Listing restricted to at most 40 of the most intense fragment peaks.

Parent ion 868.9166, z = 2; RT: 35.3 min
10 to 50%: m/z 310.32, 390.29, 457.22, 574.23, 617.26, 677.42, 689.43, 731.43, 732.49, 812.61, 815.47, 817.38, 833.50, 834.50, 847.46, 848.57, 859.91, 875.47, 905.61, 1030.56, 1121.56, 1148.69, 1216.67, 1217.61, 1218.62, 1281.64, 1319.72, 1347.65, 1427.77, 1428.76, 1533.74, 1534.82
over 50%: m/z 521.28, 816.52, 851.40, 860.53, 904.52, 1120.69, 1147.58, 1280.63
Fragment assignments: 390.29: y3 +WGK, 521.28: y4 +M, 677.42: y6 +GV, 847.46: y8 +GL, 904.52: y9 +G, 1147.58: y11 +GW, 574.23: y11++, 1218.62: y12 +A, 1319.72: y13 +T, 1216.67: b13, 1347.65: b14 +M, 1533.74: b15 +W, 815.47: b8-H2O, 833.50: b8 or y16++, 859.91: prec-H2O++, 848.57: y8 iso1, 905.61: y9 iso1, 1148.69: y11 iso1, 1217.61: b13 iso1, 1534.82: b15 iso1
Proposed peptide: ANTMTAGWGGLGVMWGK [99%]
Mods: none; Formula: C77H117N21O21S2; Theoretical neutral mass: 1735.8174 Da; Precursor mass error: +0.7 ppm; Bond coverage: 9 of 16; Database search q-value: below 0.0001; Order taken from the database: A1-M4, G7-W8, G10-L11, G12-V13, G16-K17

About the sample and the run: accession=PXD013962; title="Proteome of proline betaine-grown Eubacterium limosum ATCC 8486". Sample origin: Eubacterium limosum. Conditions of this sample: strain: ATCC 8486; material: cells; medium: defined medium with 50 mM proline betaine; treatment: growth substrate proline betaine. Protein cleavage by trypsin. Spectra were acquired on Orbitrap Fusion. Fragment tolerance: 0.5 m/z.